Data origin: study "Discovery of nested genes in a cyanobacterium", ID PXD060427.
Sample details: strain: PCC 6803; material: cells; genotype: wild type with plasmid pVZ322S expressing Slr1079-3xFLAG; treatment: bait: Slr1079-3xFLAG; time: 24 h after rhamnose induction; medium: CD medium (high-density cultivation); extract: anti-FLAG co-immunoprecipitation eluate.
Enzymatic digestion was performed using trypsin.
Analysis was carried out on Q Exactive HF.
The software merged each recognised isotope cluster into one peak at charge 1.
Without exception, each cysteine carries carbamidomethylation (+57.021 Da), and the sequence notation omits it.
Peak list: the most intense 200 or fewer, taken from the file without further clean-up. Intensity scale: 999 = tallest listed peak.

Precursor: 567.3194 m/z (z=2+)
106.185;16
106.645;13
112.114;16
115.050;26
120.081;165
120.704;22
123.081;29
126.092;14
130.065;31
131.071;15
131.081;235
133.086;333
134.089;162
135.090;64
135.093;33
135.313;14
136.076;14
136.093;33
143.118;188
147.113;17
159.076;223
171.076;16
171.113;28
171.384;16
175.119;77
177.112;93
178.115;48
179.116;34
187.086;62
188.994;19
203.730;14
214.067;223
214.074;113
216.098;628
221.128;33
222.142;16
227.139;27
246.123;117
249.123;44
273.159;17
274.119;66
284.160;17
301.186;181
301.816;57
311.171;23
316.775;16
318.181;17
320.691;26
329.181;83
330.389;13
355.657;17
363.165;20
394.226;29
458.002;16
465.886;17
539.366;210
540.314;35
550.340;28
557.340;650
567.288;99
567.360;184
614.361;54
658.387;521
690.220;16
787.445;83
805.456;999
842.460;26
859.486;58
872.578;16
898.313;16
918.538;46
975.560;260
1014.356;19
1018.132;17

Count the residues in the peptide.
It has 11 residues.

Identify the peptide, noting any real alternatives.
1. SAGLFTPSVVR (confident)

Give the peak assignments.
y7 at 805.456, y5 at 557.340, b3 at 216.098, y6 at 658.387, y9 at 975.560, a2 at 131.081, b2 at 159.076, int(GL-CO) at 143.118, a4 at 301.186, imm. F at 120.081, y7-H2O at 787.445, b4 at 329.181, y1 at 175.119, y8 at 918.538, int(FT) at 249.123, y5-NH3 at 540.314, int(FT-CO) at 221.128, y7-H2O++ at 394.226, int(GL) at 171.113, y6-H2O++ at 320.691, b4-H2O at 311.171, int(GLF) at 318.181, int(PSV) at 284.160

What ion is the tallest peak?
That's y7 at m/z 805.456, in other words the last 7 residues (FTPSVVR), charge 1+.

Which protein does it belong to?
Sll1130 protein (sll1130, P73488), residues 68 to 78.